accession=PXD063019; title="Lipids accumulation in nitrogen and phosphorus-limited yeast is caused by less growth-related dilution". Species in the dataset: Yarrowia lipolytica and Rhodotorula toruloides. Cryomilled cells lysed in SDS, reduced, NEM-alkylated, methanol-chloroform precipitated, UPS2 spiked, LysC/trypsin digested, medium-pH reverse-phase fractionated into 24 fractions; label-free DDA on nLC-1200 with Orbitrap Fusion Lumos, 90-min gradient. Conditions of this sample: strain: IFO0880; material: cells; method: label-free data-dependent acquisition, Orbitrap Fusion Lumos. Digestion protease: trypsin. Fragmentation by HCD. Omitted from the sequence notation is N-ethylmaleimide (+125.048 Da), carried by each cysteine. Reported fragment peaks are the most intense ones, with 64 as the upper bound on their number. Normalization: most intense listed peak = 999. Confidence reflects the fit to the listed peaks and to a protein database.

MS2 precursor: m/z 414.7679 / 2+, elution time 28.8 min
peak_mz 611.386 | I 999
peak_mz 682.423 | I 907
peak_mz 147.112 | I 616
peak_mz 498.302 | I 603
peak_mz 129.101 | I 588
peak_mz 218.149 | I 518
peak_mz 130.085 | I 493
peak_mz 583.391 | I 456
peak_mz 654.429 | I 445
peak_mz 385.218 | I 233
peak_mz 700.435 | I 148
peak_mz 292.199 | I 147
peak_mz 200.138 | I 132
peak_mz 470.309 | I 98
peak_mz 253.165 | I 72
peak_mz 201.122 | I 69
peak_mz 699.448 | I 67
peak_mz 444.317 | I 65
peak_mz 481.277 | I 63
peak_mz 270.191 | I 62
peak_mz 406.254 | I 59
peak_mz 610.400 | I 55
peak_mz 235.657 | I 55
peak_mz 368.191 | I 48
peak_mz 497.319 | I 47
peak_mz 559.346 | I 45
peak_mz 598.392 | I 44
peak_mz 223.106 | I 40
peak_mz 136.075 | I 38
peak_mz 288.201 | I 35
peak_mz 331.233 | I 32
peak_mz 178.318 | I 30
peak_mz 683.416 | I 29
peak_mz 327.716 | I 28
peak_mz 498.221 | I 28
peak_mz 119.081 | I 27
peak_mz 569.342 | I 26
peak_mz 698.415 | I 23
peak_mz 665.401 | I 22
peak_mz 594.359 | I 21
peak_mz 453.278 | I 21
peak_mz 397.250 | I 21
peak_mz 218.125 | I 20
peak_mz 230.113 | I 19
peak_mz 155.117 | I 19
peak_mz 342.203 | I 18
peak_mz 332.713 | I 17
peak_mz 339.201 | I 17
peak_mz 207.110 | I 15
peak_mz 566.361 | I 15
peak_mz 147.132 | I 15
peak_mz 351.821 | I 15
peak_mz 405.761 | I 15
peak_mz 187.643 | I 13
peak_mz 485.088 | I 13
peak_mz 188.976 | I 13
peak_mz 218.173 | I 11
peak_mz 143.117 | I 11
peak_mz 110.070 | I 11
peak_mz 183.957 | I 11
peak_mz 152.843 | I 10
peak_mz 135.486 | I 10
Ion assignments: y1-H2O at 129.101 | y1-NH3 at 130.085 | y1 at 147.112 | y2-H2O at 200.138 | y2-NH3 at 201.122 | y2 at 218.149 | b2-NH3 at 253.165 | b2 at 270.191 | y3 at 331.233 | b6-H2O++ at 332.713 | int. DLI at 342.203 | b3-NH3 at 368.191 | b3 at 385.218 | p-H2O++ at 405.761 | p-NH3++ at 406.254 | y4 at 444.317 | a4 at 470.309 | b4-NH3 at 481.277 | b4 at 498.302 | y5 at 559.346 | a5 at 583.391 | b5-NH3 at 594.359 | b5 at 611.386 | a6 at 654.429 | b6-NH3 at 665.401 | b6 at 682.423 | y6-NH3 at 698.415
Best candidate: LRDLIAK (uncertain, 60%) or LRDILAK (outside chance, 30%)
Observed mass: 827.521 Da